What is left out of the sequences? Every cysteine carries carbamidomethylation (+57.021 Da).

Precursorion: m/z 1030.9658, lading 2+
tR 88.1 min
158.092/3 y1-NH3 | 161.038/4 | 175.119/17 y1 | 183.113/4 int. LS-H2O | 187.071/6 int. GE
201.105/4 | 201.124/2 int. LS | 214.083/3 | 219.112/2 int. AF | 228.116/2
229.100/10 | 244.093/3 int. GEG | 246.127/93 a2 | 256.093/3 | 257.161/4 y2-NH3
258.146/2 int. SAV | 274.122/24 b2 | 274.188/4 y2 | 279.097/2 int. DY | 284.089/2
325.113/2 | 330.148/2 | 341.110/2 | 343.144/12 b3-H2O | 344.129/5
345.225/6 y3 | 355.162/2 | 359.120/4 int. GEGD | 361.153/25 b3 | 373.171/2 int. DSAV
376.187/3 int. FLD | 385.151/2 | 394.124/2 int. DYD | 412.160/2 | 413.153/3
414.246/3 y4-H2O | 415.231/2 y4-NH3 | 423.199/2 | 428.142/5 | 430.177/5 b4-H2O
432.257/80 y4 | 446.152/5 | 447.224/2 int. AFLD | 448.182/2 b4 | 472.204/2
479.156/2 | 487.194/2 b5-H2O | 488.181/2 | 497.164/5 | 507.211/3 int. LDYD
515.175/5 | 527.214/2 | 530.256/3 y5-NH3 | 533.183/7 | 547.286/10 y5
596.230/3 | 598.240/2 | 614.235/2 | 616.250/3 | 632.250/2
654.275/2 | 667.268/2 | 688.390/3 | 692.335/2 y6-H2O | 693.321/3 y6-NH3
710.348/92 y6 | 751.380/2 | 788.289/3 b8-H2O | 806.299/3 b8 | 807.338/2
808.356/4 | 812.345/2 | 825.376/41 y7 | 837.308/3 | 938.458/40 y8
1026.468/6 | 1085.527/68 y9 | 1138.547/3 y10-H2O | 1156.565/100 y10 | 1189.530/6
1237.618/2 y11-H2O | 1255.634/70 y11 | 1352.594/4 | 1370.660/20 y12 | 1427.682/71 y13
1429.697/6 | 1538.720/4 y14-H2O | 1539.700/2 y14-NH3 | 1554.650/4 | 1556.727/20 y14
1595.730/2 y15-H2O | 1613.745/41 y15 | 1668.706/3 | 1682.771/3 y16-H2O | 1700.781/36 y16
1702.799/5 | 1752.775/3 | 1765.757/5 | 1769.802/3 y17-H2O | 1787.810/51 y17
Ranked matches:
1. CLSSGEGDVAFLDYDSAVR (confident)
PTMs: only the fixed ones
Calculated monoisotopic mass: 2059.9157 Da
Error: +0.7 ppm
Explained intensity: 86%
Observed mass: 2059.917 Da
Order taken from the database: C1-L2

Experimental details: Recorded for this sample: organism: Cuerna striata; material: spermatostyles (pooled from several males); extract: SDS-PAGE gel slice, in-gel tryptic digest; fraction: gel slice 2. Protease: trypsin. The measurements were made on Orbitrap Fusion Lumos.